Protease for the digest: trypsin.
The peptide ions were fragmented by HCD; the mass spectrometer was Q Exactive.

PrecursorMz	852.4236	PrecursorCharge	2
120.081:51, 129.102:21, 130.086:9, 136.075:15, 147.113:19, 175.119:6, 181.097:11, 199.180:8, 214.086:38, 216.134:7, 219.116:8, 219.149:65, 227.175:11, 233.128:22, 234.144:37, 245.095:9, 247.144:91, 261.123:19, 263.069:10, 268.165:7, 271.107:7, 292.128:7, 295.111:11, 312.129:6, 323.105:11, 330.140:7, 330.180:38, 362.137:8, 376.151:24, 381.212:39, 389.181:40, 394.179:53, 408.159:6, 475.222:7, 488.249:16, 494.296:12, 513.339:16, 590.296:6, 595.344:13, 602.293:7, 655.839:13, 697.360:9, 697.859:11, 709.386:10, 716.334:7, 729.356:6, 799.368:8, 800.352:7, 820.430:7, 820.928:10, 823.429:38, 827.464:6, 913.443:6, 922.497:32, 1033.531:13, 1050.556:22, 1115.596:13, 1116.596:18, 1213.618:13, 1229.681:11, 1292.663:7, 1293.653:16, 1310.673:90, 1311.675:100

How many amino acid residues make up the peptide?
Number of residues: 14.

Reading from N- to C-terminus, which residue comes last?
The residue is lysine (K).

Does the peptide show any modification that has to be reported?
Yes (oxidation on M3).

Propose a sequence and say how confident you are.
VFM(ox)PYQVNNTLFSK (99%)

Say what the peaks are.
  147.113 y1
  234.144 y2
  381.212 y3
  494.296 y4
  595.344 y5
  709.386 y6
  823.429 y7
  922.497 y8
  1050.556 y9
  1213.618 y10
  1310.673 y11
  655.839 y11++
  729.356 y12++
  247.144 b2
  394.179 b3
  129.102 y1-H2O
  130.086 y1-NH3
  216.134 y2-H2O
  1033.531 y9-NH3
  1292.663 y11-H2O
  1293.653 y11-NH3
  697.360 y12-CH4SO++
  330.180 b3-CH4SO
  590.296 b5-CH4SO
  219.149 a2
  820.430 parent-CH4SO++
  233.128 int PY-CO
  245.095 int M(ox)P
  261.123 int PY
  292.128 int YQ
  295.111 int FM(ox)
  312.129 int NNT-H2O
  330.140 int NNT
  389.181 int PYQ
  408.159 int M(ox)PY
  488.249 int PYQV
  602.293 int PYQVN
  716.334 int PYQVNN
  120.081 Imm-F
  136.075 Imm-Y
  697.859 y12-CH4SO++ iso1
  820.928 parent-CH4SO++ iso1
  1311.675 y11 iso1

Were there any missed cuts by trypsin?
The peptide contains none.

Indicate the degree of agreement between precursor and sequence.
m/z (calc) = 852.4267; error = -3.7 ppm.

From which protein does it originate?
Ornithine carbamoyltransferase (Cthe_1869, A3DGL1, Acetivibrio thermocellus), residues 241 to 254.